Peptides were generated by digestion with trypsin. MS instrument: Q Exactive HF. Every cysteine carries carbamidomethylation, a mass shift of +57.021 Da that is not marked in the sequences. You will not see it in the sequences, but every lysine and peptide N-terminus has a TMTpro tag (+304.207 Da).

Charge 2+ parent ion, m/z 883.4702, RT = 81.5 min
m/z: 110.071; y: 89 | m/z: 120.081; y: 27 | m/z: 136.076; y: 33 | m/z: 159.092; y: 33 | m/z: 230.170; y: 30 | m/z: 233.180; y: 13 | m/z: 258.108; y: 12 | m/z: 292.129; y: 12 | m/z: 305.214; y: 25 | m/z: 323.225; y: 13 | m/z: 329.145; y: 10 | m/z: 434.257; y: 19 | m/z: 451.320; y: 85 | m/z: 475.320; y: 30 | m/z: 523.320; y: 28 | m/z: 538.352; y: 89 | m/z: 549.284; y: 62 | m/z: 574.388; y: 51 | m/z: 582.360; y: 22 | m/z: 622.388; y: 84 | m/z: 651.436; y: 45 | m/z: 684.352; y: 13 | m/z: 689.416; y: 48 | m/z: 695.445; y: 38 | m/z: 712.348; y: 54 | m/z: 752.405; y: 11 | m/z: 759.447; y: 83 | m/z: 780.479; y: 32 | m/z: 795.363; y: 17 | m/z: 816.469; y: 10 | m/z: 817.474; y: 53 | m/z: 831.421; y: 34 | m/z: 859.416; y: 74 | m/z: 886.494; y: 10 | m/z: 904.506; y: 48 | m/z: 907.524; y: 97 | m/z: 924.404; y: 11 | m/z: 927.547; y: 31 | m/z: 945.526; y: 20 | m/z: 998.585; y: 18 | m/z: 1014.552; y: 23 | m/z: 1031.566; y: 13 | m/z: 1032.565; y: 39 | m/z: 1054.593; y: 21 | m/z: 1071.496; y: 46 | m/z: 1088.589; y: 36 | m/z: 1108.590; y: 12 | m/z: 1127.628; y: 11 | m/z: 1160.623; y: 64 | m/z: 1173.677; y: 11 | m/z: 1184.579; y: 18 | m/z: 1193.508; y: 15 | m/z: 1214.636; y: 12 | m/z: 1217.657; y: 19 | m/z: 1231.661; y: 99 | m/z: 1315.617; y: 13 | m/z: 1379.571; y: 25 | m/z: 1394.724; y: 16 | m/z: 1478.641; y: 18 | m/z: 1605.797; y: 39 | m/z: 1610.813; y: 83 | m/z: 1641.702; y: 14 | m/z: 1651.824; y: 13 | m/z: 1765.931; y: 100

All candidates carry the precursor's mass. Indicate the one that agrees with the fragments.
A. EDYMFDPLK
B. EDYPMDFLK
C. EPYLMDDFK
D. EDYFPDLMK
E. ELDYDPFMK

D. Matched ions (b and y): 7 for A, 7 for B, 3 for C, 13 for D and 5 for E.

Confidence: 99%
Explained peaks: [(1765.931, "prec"), (907.524, "y5"), (451.320, "y1"), (859.416, "b4"), (549.284, "b2"), (712.348, "b3"), (1071.496, "b6"), (695.445, "y3"), (831.421, "a4"), (136.076, "immonium Y"), (120.081, "immonium F"), (305.214, "intact tag"), (582.360, "y2"), (1054.593, "y6"), (434.257, "b1"), (1217.657, "y7"), (1184.579, "b7"), (1315.617, "b8"), (684.352, "a3")]
Probable co-eluting peptide: GIVDQSQQAYQEAFEISK, 3+, precursor 883.81. Ions: b2 475.320, y2 538.352, b3 574.388, y3 651.436, b4 689.416, y4 780.479, b5 817.474, b6 904.506, y5 927.547, y6 998.585, b7 1032.565, y7 1127.628, b8 1160.623, b9 1231.661, b10 1394.724, b12 1651.824